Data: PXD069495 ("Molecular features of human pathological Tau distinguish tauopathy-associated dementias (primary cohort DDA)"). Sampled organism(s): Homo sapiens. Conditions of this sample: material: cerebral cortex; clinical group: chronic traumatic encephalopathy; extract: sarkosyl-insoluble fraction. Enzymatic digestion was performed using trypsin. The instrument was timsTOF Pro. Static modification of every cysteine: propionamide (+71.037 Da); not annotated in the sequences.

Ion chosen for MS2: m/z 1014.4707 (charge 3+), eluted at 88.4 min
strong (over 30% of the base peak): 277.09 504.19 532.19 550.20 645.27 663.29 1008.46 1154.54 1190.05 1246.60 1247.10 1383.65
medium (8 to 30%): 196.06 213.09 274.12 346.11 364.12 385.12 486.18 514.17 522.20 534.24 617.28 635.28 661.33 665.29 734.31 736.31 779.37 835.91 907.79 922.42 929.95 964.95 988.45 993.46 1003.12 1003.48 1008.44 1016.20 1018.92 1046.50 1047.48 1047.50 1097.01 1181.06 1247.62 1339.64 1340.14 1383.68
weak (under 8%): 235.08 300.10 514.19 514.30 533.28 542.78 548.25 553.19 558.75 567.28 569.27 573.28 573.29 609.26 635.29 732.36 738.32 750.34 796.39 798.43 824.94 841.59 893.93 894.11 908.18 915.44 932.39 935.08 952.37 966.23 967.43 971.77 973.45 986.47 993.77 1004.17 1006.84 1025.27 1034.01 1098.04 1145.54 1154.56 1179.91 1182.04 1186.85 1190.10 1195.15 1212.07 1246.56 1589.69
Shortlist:
#1 EM[+15.9949]SWIADTYASTIGHYDINAHACVTGK, probability 0.90
Formula: C132H197N35O44S2
Intensity explained: 52%
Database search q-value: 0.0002
Observed mass: 3040.390 Da
Fragment matches:
542.78: y10²⁺
750.34: y13²⁺
964.95: y18²⁺
1046.50: y19²⁺
1097.01: y20²⁺
1154.54: y21²⁺
1190.05: y22²⁺
1246.60: y23²⁺
1339.64: y24²⁺
277.09: b2
364.12: b3
550.20: b4
663.29: b5
734.31: b6
1145.54: y21-H2O²⁺
1181.06: y22-H2O²⁺
346.11: b3-H2O
532.19: b4-H2O
645.27: b5-H2O
932.39: b8-H2O
522.20: a4
635.28: a5
1008.46: precursor-H2O³⁺
235.08: M[+15.9949]S internal
274.12: SW internal
534.24: M[+15.9949]SWI internal
1247.10: y23²⁺+i
1340.14: y24²⁺+i